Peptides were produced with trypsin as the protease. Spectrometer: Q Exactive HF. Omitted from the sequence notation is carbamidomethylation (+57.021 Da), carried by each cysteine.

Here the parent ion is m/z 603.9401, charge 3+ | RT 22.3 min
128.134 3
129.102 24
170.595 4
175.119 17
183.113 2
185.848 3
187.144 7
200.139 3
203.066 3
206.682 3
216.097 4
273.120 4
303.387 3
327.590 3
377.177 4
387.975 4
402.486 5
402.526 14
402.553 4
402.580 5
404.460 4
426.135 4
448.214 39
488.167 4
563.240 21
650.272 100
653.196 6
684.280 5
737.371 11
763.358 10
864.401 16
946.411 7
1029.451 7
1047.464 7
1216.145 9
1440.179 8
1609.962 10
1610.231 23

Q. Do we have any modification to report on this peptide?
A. No, none.

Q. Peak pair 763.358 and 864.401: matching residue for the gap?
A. The peaks are 101.043 apart, matching threonine (T) with residue mass 101.048.

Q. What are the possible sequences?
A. AKAEESQSDTLSDASDR (0.98)

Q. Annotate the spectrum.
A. 175.12 is y1, 183.11 is b2-NH3, 200.14 is b2, 203.07 is internal-SD, 216.10 is y4-NH3^2, 273.12 is y2-NH3, 377.18 is y3, 448.21 is y4, 563.24 is y5, 650.27 is y6, 763.36 is y7, 864.40 is y8, 946.41 is b9, 1029.45 is b10-H2O, 1047.46 is b10

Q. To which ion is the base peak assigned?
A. m/z 650.272 = y6; the last 6 residues (SDASDR), charge 1+.

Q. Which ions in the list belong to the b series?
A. b2, b9 and b10.

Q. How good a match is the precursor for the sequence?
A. theoretical_mz=603.9414; error=-2.2 ppm.